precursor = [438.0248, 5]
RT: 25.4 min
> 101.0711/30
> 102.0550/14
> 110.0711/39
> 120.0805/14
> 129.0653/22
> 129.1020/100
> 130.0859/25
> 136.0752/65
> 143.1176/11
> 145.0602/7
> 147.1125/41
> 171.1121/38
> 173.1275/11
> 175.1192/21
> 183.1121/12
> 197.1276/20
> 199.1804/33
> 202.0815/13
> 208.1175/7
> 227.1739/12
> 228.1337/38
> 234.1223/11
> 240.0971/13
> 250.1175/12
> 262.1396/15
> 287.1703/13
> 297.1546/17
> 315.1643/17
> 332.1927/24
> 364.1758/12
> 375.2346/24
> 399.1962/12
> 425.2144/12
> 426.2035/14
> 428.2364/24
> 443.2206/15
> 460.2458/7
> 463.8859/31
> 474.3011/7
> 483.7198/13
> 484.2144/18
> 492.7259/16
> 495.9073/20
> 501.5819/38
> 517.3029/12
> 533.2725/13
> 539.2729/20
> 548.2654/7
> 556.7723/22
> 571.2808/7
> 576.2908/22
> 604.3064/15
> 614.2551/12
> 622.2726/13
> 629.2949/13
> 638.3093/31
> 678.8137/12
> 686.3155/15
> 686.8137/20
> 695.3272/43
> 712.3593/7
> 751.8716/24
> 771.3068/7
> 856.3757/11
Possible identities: {"LGGSQQLLNYKQEGRDHDK": "99%"}
Chemical formula: C92H148N30O32
Precursor mass error: +0.0 ppm
Share of listed intensity explained: 72%
Protein: Semenogelin-2 (SEMG2, Q02383)
Position in protein: 100-118
Organism: Homo sapiens
Neutral mass: 2185.088 Da
Peak identities: 147.1125 is y_1, 262.1396 is y_2, 399.1962 is y_3, 364.1758 is y_6^2+, 856.3757 is y_7, 492.7259 is y_8^2+, 556.7723 is y_9^2+, 638.3093 is y_10^2+, 695.3272 is y_11^2+, 463.8859 is y_11^3+, 751.8716 is y_12^2+, 501.5819 is y_12^3+, 539.2729 is y_13^3+, 171.1121 is b_2, 228.1337 is b_3, 315.1643 is b_4, 443.2206 is b_5, 571.2808 is b_6, 129.1020 is y_1-18, 130.0859 is y_1-17, 483.7198 is y_8-18^2+, 484.2144 is y_8-17^2+, 548.2654 is y_9-17^2+, 629.2949 is y_10-18^2+, 686.3155 is y_11-18^2+, 686.8137 is y_11-17^2+, 297.1546 is b_4-18, 425.2144 is b_5-18, 426.2035 is b_5-17, 143.1176 is a_2, 287.1703 is a_4, 145.0602 is int(GS), 199.1804 is int(LL-28), 202.0815 is int(GGS), 227.1739 is int(LL), 101.0711 is imm. Q, 102.0550 is imm. E, 110.0711 is imm. H, 136.0752 is imm. Y

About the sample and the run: The sample is from Homo sapiens. Conditions of this sample: material: ejaculated spermatozoa. Fragmentation type: HCD.